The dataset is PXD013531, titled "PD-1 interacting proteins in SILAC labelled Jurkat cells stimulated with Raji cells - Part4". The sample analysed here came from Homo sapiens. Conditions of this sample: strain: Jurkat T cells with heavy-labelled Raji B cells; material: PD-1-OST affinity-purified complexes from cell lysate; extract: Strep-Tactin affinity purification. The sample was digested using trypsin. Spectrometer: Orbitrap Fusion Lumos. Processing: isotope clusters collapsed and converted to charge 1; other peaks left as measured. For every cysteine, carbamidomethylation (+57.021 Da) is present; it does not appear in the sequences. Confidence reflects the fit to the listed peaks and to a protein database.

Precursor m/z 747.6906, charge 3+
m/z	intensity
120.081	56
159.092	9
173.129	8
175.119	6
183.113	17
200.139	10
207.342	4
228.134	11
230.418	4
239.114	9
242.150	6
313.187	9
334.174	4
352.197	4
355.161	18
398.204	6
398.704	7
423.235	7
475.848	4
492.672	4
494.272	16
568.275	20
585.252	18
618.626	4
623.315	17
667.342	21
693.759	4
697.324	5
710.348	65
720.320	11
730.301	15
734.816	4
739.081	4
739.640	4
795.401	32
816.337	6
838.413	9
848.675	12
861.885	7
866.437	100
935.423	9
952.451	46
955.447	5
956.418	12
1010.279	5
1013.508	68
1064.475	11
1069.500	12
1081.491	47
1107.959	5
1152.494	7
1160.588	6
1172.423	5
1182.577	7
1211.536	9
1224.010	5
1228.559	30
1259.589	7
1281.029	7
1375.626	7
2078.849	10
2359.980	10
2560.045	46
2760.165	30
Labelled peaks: 175.119 y1 +R, 423.235 y3 +TF, 494.272 y4 +A, 623.315 y5 +E, 710.348 y6 +S, 838.413 y7 +Q, 952.451 y8 +N, 1081.491 y9 +E, 1228.559 y10 +F, 1375.626 y11 +F, 239.114 b2 +TH, 352.197 b3 +L, 568.275 b5 +SE, 667.342 b6 +V, 334.174 b6(2+), 795.401 b7 +Q, 398.204 b7(2+), 866.437 b8 +A, 1013.508 b9 +F, 935.423 y8-NH3, 1064.475 y9-NH3, 1211.536 y10-NH3, 200.139 VQ-CO internal, 228.134 VQ internal, 120.081 imm(F)
Proposed sequence: THLSEVQAFFENQSEATFR
Confidence in the match: near certain, 99%
Mods: none; Calculated mass: 2240.0498 Da; Precursor mass error: +0.1 ppm; Explained intensity: 63%; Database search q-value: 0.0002